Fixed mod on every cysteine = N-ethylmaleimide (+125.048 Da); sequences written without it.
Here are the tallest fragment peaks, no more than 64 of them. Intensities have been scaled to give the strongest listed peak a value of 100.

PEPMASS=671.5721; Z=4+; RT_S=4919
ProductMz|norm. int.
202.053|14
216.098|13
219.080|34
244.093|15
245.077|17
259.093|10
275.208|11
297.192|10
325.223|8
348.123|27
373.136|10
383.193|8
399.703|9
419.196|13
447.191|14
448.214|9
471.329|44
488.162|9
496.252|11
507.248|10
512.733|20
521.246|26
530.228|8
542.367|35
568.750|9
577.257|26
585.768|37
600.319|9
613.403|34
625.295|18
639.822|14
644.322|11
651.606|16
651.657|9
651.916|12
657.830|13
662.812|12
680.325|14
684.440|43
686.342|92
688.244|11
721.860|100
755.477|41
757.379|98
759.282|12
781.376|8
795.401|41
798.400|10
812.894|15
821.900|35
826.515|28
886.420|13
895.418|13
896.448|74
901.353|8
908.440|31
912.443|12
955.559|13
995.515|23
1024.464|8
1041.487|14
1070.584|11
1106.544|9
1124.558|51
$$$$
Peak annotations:
* 721.860 = y(15)(2+)
* 757.379 = y(16)(2+)
* 686.342 = y(14)(2+)
* 471.329 = y(4)
* 684.440 = y(7)
* 755.477 = y(8)
* 585.768 = b(10)(2+)
* 821.900 = y(17)(2+)
* 542.367 = y(5)
* 613.403 = y(6)
* 826.515 = y(9)
* 577.257 = b(10)-17(2+)
* 521.246 = b(9)(2+)
* 512.733 = b(9)-17(2+)
* 245.077 = internal DE
* 812.894 = y(17)-18(2+)
* 244.093 = internal NE
* 1041.487 = b(9)
* 680.325 = b(6)-17
* 657.830 = y(13)(2+)
* 955.559 = y(10)
* 895.418 = b(8)-17
* 886.420 = y(18)(2+)
* 216.098 = internal TN
* 912.443 = b(8)
* 1070.584 = y(11)
* 275.208 = y(2)
* 798.400 = b(7)
* 297.192 = a(3)
* 259.093 = internal EE
* 373.136 = internal NEE
* 600.319 = y(12)(2+)
* 448.214 = b(8)-17(2+)
* 399.703 = b(7)(2+)
* 781.376 = b(7)-17
* 325.223 = internal PVK
* 1024.464 = b(9)-17
Proposed sequence: [Delta:H(2)C(2)]-QGIKDETNEEAAGDEDEAAAAAPVKK
Reliability: 65%
Other contenders: other (35%)

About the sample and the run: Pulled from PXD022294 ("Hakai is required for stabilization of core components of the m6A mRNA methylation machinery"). The sample analysed here came from Drosophila melanogaster. Sample conditions: strain: S2R+; material: cells; genotype: control knockdown (lacZ dsRNA). Peptides were produced with trypsin as the protease. Instrument used: Q Exactive Plus. Fragmentation used: HCD.